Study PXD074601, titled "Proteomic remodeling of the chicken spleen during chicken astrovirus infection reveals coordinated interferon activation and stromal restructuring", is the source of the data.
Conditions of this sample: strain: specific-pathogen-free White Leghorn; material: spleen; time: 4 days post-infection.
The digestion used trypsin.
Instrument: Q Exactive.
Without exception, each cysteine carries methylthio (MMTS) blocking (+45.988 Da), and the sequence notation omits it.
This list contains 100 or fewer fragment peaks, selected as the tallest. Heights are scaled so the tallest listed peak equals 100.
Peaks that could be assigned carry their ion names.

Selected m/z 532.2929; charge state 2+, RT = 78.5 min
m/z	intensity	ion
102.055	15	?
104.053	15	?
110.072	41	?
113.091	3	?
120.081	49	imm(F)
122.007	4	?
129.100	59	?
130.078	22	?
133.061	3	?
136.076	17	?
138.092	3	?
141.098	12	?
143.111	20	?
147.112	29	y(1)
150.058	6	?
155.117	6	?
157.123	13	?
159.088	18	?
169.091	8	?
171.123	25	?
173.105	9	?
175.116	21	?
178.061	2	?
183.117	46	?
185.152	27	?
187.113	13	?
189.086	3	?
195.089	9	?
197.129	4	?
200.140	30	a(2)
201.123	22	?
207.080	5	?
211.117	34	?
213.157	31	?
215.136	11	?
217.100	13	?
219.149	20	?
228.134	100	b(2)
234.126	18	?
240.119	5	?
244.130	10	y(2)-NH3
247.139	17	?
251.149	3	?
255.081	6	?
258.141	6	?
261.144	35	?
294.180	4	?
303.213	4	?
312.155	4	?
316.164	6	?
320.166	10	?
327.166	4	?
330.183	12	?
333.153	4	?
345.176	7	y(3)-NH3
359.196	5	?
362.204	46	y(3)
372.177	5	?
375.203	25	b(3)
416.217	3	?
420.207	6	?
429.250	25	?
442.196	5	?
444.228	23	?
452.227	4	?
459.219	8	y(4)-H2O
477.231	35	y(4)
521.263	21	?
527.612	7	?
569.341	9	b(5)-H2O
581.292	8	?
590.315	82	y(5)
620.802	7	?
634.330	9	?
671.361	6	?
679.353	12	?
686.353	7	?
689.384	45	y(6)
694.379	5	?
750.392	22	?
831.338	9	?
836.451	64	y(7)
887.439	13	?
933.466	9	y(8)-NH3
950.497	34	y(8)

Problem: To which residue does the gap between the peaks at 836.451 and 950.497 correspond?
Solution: The difference is 114.046, which corresponds to asparagine (N), residue mass 114.043.

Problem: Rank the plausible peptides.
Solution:
1. INFVIDTNK [near certain, 99%]

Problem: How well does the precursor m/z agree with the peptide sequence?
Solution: Taking 532.2928 as the calculated m/z, the error equals +0.3 ppm.